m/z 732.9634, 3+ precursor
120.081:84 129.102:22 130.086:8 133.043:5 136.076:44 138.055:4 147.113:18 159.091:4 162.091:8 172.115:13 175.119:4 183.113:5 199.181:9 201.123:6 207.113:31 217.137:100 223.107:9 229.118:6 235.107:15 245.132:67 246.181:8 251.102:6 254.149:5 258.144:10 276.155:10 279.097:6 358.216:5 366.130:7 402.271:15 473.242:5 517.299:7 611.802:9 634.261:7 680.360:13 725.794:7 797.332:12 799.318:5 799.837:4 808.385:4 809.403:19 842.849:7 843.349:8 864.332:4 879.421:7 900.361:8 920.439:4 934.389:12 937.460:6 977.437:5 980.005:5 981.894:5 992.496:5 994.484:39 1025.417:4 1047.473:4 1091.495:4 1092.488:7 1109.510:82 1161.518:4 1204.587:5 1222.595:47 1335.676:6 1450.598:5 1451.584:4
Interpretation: FSYDSFC(+57.02)ENLHYNEDEK
Estimated confidence: 99%
PTMs: carbamidomethylation on C7; Calculated mass: 2195.8742 Da; Matched intensity: 37%; Bond coverage: 12 of 16; Protein: MACPF domain-containing protein (A0A8C4EN75); Protein positions: 151-167; Taxon: Dicentrarchus labrax; Observed mass: 2195.868 Da; Order taken from the database: S5-F6, C7-E8, N13-D15
Annotated peaks: imm. F (120.081) | imm. Y (136.076) | a2 (207.113) | y1-H2O (129.102) | y1 (147.113) | b2 (235.107) | y7 (934.389) | y6 (797.332) | y2 (276.155) | y2-H2O (258.144) | y13^2+ isotope (843.349) | y14^2+ (900.361) | y1-NH3 (130.086) | y13^2+ (842.849) | y5 (634.261) | y11^2+ (725.794) | int. SYD (366.130) | y11 (1450.598) | y15^2+ (981.894) | imm. C(cam) (133.043) | y9 (1161.518) | y16^2+ (1025.417) | y8 (1047.473)
Likely co-fragmented peptide: MLIDGQEYDGVVK, 2+, precursor 733.86. Ions: b2 (245.132) | y2 (246.181) | b3 (358.216) | y4 (402.271) | b4 (473.242) | y5 (517.299) | y6 (680.360) | y7 (809.403) | y8 (937.460) | y9 (994.484) | y10 (1109.510) | y11 (1222.595) | y12 (1335.676)

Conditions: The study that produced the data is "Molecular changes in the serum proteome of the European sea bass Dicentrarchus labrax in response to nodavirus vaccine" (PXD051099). Sample from Dicentrarchus labrax. Sample conditions: material: blood serum. Proteins were subjected to digestion with trypsin. Which instrument? Orbitrap Exploris 480.